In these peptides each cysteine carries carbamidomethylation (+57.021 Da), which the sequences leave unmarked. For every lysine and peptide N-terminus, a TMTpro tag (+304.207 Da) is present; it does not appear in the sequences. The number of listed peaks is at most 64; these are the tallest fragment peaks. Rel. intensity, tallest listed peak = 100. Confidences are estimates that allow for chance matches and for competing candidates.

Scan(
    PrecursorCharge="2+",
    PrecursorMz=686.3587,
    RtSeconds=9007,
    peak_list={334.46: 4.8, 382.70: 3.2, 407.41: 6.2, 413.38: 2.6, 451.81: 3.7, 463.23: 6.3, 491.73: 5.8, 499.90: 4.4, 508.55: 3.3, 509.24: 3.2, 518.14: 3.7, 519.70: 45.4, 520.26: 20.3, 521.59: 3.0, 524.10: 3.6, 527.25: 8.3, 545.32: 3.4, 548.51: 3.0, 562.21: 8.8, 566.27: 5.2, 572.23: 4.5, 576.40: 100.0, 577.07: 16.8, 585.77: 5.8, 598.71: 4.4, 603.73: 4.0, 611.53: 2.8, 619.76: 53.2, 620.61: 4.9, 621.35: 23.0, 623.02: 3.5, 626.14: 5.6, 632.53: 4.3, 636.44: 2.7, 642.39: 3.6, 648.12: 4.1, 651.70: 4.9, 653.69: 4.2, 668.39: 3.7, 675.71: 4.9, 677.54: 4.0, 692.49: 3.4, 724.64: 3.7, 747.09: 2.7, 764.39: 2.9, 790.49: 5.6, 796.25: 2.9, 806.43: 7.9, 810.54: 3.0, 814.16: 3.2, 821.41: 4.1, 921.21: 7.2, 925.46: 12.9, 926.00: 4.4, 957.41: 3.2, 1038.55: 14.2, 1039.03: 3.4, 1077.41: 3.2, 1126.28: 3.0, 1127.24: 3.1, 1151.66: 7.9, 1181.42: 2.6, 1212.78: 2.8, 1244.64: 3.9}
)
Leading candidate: FNPFDLISD
Assignment confidence: fairly confident, 85%
PTMs: only the fixed ones | Formula: C58[13C]7H95N11[15N]2O19 | Error: -1.0 ppm | Share of listed intensity explained: 11% | Bonds covered: 5 of 8 | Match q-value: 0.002 | From protein: Protein piccolo (Pclo, Q9QYX7) | Order not fixed by the main ion series: F1-N2, P3-F4, S8-D9
Peak annotations: 562.21: y(5); 806.43: y(7); 566.27: b(2); 810.54: b(4); 925.46: b(5); 1038.55: b(6); 1151.66: b(7)

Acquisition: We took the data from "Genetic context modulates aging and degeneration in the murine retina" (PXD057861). Organism(s): Mus musculus. Sample details: material: retina; mixed conditions: nine mouse strains at 4, 12 and 18 months, both sexes, plus pooled carrier channel. Proteins were cut into peptides with trypsin. For these measurements the instrument was Orbitrap Eclipse and fragmentation was done by CID. MS2 resolution: low (0.5 m/z tolerance).